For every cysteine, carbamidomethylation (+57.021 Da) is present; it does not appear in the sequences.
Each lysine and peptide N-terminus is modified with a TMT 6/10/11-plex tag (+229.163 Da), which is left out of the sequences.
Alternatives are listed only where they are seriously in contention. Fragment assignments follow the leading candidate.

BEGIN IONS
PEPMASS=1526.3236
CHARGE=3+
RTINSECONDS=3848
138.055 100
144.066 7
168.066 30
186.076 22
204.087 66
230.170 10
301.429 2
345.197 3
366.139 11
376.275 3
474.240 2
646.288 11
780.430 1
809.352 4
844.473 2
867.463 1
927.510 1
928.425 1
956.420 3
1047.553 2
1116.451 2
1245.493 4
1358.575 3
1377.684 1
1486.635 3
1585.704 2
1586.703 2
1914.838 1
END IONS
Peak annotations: nothing assigned
What it could be: no reliable match

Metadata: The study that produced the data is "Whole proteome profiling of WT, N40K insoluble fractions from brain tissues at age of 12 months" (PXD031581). Sampled organism(s): Mus musculus. Conditions of this sample: run type: fraction series; material: hippocampus; time: 12 months of age; extract: RIPA-insoluble fraction (8 M urea, 2% SDS); tmt mix: wild type and N40K transgenic; fraction: 30. Cleaved with trypsin. Fragmentation by HCD; spectra measured on Q Exactive HF.